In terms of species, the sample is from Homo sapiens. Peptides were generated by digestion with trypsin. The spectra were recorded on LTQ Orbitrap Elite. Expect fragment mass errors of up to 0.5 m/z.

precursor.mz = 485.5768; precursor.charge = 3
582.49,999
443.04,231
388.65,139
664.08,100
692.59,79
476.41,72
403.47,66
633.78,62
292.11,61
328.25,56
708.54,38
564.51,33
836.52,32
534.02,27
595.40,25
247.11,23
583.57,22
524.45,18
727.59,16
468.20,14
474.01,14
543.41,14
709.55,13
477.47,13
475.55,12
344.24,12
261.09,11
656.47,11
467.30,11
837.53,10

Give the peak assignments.
ion	m/z
y2+	328.25
y8++	534.02
y9++	582.49
y9+++	388.65
y10++	664.08
y11++	692.59
b3+	292.11
b10++	564.51
y3+ or y10+++	443.04

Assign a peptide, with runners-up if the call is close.
AGYPLEHPFDFR[Label:13C(6)] - very high, 99%

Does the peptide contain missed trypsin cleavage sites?
The peptide contains none.

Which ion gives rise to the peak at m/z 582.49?
For m/z 582.49, the assignment is y9++: the last 9 residues (PLEHPFDFR), charge 2+.

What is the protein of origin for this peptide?
Sphingosine-1-phosphate lyase 1 (SGPL1, O95470), residues 329 to 340.